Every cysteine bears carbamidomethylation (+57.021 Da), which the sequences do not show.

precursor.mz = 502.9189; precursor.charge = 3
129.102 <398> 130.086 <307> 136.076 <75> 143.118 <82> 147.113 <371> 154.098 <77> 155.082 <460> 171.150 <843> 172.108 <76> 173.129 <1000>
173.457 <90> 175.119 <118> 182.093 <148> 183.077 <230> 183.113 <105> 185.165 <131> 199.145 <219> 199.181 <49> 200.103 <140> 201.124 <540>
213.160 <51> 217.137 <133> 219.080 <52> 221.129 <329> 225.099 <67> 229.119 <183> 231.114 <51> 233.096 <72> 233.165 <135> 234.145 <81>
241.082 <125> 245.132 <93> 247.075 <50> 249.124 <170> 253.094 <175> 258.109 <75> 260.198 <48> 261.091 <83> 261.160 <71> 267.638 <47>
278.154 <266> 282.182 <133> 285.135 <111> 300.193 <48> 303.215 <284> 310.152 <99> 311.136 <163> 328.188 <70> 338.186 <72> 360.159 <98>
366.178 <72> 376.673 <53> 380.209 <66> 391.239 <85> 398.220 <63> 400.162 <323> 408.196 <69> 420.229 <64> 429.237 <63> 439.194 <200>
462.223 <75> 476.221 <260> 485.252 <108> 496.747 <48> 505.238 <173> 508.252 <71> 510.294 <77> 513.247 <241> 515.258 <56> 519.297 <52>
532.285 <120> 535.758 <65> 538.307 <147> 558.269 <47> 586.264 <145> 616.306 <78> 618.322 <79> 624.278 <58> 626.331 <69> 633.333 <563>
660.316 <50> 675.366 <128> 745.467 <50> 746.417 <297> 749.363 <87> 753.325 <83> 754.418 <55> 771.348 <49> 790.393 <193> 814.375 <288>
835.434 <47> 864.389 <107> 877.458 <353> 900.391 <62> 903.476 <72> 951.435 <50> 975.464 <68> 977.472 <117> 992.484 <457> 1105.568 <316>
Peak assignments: y1-H2O = 129.102, y1-NH3 = 130.086, y1 = 147.113, a2 = 172.108, b2-H2O = 182.093, b2-NH3 = 183.077, b2 = 200.103, y2 = 278.154, b3-H2O = 310.152, b3-NH3 = 311.136, y5 2+ = 338.186, int(IDH) = 366.178, y3 = 391.239, int(HFI) = 398.220, int(DHF) = 400.162, b4-H2O = 439.194, b8-H2O 2+ = 476.221, int(FIDH) = 513.247, y4 = 538.307, b5-H2O = 586.264, y5 = 675.366, y6 = 790.393, b7-H2O = 814.375, y7 = 903.476, b8-H2O = 951.435
Best hit: QAQEFIDHFIMK
Posterior probability: 0.99
Modified residues: none; Chemical formula: C69H103N17O19S; Monoisotopic mass: 1505.7337 Da; Precursor error: +0.8 ppm; Explained intensity: 29%; Protein match: Formate acetyltransferase (pflB, D5RDZ7); Species: Fusobacterium nucleatum; Neutral mass: 1505.735 Da; Stretches of unproven order: Q1-A2, Q3-F5
Probably co-isolated: VVTVIDMITNDRK (3+, m/z 501.94): b2 = 199.145, b3 = 300.193, y2 = 303.215, y4 = 532.285, y5 = 633.333, y6 = 746.417, y7 = 877.458, y8 = 992.484, y9 = 1105.568

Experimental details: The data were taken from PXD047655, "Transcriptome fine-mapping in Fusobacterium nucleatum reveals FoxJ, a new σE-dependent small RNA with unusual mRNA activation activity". Material from Fusobacterium nucleatum subsp. nucleatum ATCC 23726 was analysed. The study maps transcript 5' and 3' ends in Fusobacterium nucleatum and characterises FoxJ, a sigma E-dependent small RNA. Proteomics compared cells overexpressing FoxJ from a plasmid with empty-plasmid controls, by analysis of an excised SDS gel band and by label-free total proteome analysis. Recorded for this sample: strain: ATCC 23726; material: cells; genome: NZ_CP028109.1. Cleavage enzyme: trypsin. Instrument: Orbitrap Fusion, HCD.